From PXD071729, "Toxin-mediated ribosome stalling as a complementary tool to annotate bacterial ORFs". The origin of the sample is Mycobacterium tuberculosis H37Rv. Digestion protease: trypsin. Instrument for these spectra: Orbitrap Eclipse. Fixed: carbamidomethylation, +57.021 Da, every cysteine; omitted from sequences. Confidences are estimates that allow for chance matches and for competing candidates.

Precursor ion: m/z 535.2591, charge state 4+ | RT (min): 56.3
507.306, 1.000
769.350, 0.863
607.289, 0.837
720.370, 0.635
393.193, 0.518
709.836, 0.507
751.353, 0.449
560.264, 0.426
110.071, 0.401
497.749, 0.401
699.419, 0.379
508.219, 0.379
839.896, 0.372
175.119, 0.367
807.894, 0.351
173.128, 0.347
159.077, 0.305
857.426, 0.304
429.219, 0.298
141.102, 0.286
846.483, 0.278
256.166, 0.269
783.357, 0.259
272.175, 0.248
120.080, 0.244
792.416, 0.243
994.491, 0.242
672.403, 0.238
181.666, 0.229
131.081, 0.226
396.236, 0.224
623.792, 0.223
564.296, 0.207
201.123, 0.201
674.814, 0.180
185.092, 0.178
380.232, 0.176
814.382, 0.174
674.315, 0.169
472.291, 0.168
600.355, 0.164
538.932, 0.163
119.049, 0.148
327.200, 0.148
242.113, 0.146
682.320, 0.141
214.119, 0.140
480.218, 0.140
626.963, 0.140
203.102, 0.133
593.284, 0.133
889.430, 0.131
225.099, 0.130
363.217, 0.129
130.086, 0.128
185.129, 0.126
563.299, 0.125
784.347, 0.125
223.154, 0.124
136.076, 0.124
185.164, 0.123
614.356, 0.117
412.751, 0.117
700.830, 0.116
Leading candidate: TGTTVLM[Oxidation]ATHDHHIVDSMR [99%]
Mods: oxidation on M7 | Theoretical neutral mass: 2137.0045 Da | Error: +1.3 ppm | Intensity explained: 51% | Cleavages seen: 13 of 18 | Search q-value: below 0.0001 | Organism: Mycobacterium tuberculosis
Assigned peaks: immonium H = 110.071, a2 = 131.081, b2 = 159.077, TV-CO internal = 173.128, y1 = 175.119, TT-H2O internal = 185.092, TV internal = 201.123, TT internal = 203.102, b3-H2O = 242.113, y3 = 393.193, y7++ = 429.219, y8++ = 497.749, y4 = 508.219, y14+++ = 560.264, y15+++ = 593.284, y5 = 607.289, y10++ = 623.792, y11++ = 674.315, y11++ iso1 = 674.814, b13-H2O++ = 700.830, b13++ = 709.836, y13-CH4SO++ = 751.353, y13++ = 783.357, y14-CH4SO++ = 807.894, y14++ = 839.896, y7 = 857.426, y15++ = 889.430, y8 = 994.491